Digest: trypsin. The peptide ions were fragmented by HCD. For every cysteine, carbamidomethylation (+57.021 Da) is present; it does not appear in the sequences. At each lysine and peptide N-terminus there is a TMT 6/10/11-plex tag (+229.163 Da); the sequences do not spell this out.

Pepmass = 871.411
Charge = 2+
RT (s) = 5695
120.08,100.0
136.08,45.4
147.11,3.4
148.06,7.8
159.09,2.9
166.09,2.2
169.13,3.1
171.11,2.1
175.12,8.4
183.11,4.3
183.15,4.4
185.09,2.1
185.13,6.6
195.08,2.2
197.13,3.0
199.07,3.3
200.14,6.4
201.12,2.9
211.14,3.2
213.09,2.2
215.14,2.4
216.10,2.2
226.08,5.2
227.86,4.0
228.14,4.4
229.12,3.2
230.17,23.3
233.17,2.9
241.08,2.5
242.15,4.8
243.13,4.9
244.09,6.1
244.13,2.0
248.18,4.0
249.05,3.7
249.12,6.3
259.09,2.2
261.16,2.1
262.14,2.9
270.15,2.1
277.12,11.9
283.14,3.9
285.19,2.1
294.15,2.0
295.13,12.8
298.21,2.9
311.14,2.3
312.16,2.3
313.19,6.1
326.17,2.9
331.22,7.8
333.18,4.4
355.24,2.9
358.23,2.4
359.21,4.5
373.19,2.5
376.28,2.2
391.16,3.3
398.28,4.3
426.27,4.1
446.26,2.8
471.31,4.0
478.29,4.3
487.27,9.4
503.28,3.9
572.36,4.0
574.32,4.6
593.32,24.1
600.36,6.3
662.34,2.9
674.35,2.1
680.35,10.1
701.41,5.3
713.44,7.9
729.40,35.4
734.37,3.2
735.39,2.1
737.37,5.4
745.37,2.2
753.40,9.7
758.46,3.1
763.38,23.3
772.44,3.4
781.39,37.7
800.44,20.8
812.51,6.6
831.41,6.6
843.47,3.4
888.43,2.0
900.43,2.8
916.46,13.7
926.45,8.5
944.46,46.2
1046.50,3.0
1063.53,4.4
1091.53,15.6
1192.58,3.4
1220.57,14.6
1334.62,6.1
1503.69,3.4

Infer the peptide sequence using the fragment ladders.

Converting the precursor at m/z 871.411 (2+) to neutral mass gives 1740.807 Da.

The b series goes from the N-terminus, and its starting value is a proton (1.007):
b1 331.22: +330.21 = T with the terminal +229.16
b2 478.29: +147.07 = F
b3 593.32: +115.03 = D
b4 680.35: +87.03 = S
b5 781.39: +101.04 = T
b6 944.46: +163.07 = Y
b7 1091.53: +147.07 = F
b8 1220.57: +129.04 = E
b9 1334.62: +114.05 = N
The whole peptide (MH+ - H2O) lies 389.18 above the last b ion, matching a gap, not read here

These steps get as far as TFDSTYFEN[gap 389.18], leaving the gaps open.

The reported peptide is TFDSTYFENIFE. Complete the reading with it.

389.18 = IFE (calculated 389.195)
Its calculated mass is 1740.809 Da, and the precursor gives 1740.807.

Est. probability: 0.99
Peak assignments:
120.08 → imm(F)
944.46 → b6
136.08 → imm(Y)
781.39 → b5
593.32 → b3
763.38 → b5-H2O
230.17 → cleaved tag
1091.53 → b7
1220.57 → b8
916.46 → a6
295.13 → y2
277.12 → y2-H2O
680.35 → b4
753.40 → a5
926.45 → b6-H2O
148.06 → y1
331.22 → b1
200.14 → internal NI-CO
244.09 → internal EN
1334.62 → b9
226.08 → internal EN-H2O
1063.53 → a7
228.14 → internal NI
478.29 → b2
283.14 → internal YF-CO
1192.58 → a8
391.16 → internal FEN
662.34 → b4-H2O
233.17 → internal IF-CO
311.14 → internal YF
216.10 → internal EN-CO
261.16 → internal IF